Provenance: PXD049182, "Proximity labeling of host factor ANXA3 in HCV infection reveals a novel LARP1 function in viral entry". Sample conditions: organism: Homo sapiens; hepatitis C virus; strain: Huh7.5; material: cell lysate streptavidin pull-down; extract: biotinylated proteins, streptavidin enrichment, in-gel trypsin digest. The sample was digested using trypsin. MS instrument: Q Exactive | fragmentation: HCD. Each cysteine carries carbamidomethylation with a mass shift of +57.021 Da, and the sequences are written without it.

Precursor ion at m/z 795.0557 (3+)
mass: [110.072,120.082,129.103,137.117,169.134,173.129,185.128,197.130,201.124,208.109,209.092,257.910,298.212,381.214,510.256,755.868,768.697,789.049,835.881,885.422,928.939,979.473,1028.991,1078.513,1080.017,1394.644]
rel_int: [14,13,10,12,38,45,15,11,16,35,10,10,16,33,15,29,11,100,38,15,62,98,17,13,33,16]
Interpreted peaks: [(185.128, "y1 +R(+10.01)"), (755.868, "y13^2"), (835.881, "y14^2 +C"), (885.422, "y15^2 +V"), (928.939, "y16^2 +S"), (979.473, "y17^2 +T"), (1028.991, "y18^2 +V"), (208.109, "b2-18"), (209.092, "b2-17"), (510.256, "b5-17"), (789.049, "prec-18^3"), (173.129, "internal TV-28"), (201.124, "internal TV")]
Suggested sequence: QPTVTSVCSETSQELAEGQR(+10.01)R(+10.01)
Estimated probability: 90%
Bonds covered: 7 of 20 | Measured neutral mass: 2382.145 Da | Order not shown by the fragments: Q1-T3, S9-R20